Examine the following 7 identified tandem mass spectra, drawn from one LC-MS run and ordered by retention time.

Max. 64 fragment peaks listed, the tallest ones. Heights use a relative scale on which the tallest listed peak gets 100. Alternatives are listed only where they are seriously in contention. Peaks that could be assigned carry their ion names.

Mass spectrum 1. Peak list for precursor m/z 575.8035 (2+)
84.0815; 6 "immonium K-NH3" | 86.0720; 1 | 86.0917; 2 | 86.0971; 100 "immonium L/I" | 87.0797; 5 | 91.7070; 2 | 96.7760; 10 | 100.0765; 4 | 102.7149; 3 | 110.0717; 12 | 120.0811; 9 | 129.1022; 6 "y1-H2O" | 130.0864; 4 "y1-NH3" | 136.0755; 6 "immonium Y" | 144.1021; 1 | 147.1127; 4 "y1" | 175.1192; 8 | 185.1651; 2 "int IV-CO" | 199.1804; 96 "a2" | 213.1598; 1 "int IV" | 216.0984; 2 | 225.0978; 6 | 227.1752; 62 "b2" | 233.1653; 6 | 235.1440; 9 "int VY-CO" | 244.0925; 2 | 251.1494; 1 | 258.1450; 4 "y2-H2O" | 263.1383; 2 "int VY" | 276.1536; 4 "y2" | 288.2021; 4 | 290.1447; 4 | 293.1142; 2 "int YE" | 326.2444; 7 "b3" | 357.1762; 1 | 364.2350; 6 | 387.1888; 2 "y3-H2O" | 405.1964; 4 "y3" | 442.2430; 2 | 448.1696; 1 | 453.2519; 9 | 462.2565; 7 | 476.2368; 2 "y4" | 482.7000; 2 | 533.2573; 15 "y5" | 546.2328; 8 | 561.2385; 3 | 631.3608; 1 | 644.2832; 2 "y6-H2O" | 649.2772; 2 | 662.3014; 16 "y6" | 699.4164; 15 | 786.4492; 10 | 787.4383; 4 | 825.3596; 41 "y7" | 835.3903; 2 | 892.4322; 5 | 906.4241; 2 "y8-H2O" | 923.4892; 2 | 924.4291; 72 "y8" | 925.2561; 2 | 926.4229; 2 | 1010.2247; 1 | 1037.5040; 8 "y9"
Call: IIVYEGAEEK
P(correct): 0.99
Molecular formula: C52H83N11O18 | Share of listed intensity explained: 74% | Bonds covered: 9 of 9

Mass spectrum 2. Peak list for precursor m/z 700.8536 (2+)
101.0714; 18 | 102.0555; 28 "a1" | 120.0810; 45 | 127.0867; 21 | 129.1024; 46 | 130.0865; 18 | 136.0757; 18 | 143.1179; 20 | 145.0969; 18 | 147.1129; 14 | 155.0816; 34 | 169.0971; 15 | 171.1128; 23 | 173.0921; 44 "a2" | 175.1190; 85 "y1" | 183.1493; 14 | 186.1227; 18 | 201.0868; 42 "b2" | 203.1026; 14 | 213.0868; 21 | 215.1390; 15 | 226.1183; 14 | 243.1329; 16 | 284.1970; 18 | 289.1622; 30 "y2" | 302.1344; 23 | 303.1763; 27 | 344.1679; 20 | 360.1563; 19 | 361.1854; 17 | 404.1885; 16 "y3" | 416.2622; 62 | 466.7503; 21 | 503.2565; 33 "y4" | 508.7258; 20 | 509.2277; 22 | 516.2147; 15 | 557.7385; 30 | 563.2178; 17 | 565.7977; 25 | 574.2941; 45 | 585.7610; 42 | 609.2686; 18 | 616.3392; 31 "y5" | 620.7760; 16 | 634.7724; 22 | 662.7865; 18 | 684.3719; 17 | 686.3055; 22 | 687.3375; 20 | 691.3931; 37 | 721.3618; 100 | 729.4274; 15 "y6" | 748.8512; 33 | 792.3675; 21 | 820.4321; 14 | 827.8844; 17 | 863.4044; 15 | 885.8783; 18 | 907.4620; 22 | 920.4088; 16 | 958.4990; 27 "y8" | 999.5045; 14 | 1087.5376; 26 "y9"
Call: EAIENDLIVDNR
P(correct): 0.99
Molecular formula: C58H97N17O23 | Share of listed intensity explained: 23% | Bonds covered: 9 of 11

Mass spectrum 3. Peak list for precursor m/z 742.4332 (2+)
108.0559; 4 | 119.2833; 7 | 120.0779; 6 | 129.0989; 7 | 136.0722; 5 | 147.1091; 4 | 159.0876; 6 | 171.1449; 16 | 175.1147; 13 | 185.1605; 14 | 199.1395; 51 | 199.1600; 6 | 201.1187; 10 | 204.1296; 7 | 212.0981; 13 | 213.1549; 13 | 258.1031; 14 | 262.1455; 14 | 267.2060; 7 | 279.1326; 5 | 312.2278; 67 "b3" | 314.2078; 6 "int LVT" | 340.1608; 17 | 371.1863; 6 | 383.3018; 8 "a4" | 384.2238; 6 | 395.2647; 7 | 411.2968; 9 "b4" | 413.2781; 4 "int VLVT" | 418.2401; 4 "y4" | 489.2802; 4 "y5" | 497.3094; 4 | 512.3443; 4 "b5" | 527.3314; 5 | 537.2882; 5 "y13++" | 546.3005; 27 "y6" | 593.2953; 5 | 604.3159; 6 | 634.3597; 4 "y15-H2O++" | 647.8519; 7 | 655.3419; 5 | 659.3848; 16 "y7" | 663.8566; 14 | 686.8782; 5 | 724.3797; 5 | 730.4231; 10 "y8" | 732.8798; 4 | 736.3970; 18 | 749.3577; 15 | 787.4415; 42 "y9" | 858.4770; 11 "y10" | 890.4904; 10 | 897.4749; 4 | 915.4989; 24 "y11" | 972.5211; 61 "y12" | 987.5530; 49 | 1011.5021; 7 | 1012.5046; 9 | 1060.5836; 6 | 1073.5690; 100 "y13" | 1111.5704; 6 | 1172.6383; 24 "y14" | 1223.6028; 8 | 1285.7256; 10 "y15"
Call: VVLVTGGAGAIGAATAR
P(correct): 0.99
Molecular formula: C64H114N20O20 | Share of listed intensity explained: 50% | Bonds covered: 12 of 16

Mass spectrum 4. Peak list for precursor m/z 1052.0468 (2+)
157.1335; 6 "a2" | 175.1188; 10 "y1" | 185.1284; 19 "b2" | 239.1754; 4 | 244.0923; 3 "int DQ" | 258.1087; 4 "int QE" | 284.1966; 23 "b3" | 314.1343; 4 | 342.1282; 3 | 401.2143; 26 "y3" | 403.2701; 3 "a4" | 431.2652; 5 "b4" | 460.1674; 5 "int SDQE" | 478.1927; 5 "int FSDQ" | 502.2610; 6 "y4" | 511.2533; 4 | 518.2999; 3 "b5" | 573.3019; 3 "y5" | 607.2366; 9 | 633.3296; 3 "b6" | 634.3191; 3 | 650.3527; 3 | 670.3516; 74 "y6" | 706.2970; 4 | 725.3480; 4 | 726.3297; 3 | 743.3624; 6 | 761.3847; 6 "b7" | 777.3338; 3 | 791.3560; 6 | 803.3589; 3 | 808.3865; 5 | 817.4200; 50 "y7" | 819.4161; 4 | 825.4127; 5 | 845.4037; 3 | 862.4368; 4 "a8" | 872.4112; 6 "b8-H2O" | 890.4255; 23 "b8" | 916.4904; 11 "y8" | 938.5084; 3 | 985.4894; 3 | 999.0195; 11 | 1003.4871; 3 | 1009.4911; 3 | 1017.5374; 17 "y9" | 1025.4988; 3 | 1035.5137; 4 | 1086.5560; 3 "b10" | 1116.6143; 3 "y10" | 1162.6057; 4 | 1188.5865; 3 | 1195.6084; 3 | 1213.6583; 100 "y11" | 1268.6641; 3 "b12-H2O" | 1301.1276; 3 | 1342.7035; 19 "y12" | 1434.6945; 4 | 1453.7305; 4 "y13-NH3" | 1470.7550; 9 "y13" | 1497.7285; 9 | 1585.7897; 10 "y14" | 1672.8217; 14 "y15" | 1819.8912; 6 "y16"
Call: ALVFSDQEPVTVFPATPER
P(correct): 0.99
Molecular formula: C96H147N23O30 | Share of listed intensity explained: 79% | Bonds covered: 16 of 18

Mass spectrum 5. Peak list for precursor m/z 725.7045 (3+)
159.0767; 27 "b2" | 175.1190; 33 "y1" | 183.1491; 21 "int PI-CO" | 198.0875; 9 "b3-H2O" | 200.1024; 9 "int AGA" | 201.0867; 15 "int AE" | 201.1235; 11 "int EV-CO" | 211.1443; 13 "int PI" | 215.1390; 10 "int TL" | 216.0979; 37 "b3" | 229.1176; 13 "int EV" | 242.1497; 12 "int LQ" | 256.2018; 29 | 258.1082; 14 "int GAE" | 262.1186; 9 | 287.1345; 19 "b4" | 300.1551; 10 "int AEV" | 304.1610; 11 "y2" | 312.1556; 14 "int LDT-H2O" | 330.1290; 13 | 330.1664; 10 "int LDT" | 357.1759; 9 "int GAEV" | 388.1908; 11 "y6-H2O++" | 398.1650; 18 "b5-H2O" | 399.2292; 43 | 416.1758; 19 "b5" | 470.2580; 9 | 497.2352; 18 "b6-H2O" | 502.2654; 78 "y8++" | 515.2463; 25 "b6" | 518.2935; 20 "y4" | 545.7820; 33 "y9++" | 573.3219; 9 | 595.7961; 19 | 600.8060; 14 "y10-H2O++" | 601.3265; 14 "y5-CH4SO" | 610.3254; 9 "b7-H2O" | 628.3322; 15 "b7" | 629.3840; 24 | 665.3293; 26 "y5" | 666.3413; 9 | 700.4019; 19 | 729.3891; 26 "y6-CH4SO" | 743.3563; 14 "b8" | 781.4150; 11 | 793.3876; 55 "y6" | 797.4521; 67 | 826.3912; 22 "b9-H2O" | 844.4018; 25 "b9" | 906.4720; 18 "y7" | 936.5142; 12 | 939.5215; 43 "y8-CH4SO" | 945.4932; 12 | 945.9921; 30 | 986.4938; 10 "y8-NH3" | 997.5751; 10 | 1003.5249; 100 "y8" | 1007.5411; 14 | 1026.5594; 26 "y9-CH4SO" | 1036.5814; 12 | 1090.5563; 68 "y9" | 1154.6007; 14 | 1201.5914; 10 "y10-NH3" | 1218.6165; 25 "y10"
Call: SAGAEVLDTLQSPIQM[+15.9949]TLER
P(correct): 0.99
Molecular formula: C91H155N25O34S | Share of listed intensity explained: 74% | Bonds covered: 17 of 19

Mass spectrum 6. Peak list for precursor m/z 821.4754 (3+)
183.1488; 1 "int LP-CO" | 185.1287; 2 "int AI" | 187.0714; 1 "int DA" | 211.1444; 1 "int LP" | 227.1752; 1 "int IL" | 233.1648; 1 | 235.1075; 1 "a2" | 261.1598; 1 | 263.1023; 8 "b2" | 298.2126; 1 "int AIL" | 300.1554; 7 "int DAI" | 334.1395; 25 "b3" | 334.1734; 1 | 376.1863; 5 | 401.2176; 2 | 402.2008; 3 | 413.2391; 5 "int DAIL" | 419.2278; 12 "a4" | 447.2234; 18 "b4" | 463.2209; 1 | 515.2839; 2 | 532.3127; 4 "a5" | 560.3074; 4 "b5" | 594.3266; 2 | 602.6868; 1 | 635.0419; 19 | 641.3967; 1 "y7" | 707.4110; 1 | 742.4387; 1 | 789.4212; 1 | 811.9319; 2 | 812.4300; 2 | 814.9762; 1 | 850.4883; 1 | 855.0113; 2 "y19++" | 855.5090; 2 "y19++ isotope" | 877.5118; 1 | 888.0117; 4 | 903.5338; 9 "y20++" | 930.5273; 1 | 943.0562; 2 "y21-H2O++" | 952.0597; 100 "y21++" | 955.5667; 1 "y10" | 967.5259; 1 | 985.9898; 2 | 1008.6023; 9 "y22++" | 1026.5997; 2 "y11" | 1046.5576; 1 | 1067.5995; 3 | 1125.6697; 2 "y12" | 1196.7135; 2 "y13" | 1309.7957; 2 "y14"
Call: FDAILPPGTGAILAVAASRPAVVAGK
P(correct): 0.90
Molecular formula: C113H188N30O31 | Share of listed intensity explained: 79% | Bonds covered: 12 of 25

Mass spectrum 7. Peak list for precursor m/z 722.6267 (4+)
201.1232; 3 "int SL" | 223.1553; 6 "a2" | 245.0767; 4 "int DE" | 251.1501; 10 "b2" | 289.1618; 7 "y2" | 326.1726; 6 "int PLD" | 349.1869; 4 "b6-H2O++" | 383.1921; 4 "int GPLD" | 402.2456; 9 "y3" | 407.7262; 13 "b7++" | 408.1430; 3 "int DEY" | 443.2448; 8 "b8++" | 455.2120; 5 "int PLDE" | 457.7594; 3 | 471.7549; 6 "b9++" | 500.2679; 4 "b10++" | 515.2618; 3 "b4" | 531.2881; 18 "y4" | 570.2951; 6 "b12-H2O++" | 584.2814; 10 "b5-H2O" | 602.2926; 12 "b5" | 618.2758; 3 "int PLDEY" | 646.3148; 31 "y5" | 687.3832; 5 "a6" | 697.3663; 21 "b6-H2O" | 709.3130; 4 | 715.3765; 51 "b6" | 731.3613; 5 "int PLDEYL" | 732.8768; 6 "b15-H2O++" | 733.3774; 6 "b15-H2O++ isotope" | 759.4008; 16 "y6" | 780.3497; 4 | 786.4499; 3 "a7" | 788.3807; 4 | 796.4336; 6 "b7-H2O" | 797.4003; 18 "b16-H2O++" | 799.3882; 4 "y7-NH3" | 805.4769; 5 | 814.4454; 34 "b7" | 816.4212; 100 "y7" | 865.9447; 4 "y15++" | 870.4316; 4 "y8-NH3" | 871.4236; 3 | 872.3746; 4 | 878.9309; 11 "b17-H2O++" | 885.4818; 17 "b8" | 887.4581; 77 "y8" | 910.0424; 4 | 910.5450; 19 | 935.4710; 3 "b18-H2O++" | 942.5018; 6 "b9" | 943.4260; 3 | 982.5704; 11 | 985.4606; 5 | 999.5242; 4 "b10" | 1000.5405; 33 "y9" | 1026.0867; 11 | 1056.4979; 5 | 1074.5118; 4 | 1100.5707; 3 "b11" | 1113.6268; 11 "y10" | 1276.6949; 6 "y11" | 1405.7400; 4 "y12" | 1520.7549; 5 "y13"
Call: HITYSLVAGGTGPLDEYLIAGLDEINR
P(correct): 0.99
Molecular formula: C129H203N33O42 | Share of listed intensity explained: 88% | Bonds covered: 22 of 26

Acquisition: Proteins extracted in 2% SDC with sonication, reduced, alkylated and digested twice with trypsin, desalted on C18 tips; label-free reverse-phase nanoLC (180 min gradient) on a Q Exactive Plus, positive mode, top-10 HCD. Conditions of this sample: organism: Synechococcus; treatment: cyanophage infection. The protease used was trypsin. Fragmentation was done with HCD.